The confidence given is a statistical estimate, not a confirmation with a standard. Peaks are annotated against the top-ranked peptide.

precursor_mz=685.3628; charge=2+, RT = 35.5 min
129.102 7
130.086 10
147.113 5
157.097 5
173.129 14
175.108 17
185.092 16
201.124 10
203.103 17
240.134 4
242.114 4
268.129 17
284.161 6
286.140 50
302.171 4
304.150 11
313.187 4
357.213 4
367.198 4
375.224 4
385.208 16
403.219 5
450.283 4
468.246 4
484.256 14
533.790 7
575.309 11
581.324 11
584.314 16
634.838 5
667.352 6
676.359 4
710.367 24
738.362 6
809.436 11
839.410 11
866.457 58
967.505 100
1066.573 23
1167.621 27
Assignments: 967.505 -> y8; 866.457 -> y7; 286.140 -> b3-H2O; 1167.621 -> y10; 710.367 -> y5; 1066.573 -> y9; 203.103 -> b2; 175.108 -> a2; 185.092 -> b2-H2O; 385.208 -> b4-H2O; 584.314 -> y10 2+; 173.129 -> int(TV-CO); 484.256 -> y8 2+; 809.436 -> y6; 575.309 -> y10-H2O 2+; 581.324 -> y4; 304.150 -> b3; 201.124 -> int(TV); 130.086 -> y1-NH3; 129.102 -> y1-H2O; 533.790 -> y9 2+; 284.161 -> int(TTV-H2O); 157.097 -> int(GV); 147.113 -> y1; 634.838 -> y11 2+; 403.219 -> b4; 450.283 -> y3; 302.171 -> int(TTV); 357.213 -> int(VTGV); 676.359 -> precursor-H2O 2+; 375.224 -> a4
ID: TTTVTGVEMFRK
ID confidence: high
Close rivals: -
Mass error: +2.9 ppm | Intensity explained: 90% | Backbone bonds with an ion: 10 of 11 | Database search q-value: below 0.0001 | Protein's organism: Sulfurospirillum multivorans | Observed mass: 1368.711 Da | Order taken from the database: F10-R11

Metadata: The study covers Sulfurospirillum multivorans and Sulfurospirillum cavolei NBRC 109482. The sample: material: cells; extract: crude extract, short SDS gel cleanup. Peptides were generated by digestion with trypsin. MS2 spectra: HCD, acquired on Orbitrap Fusion.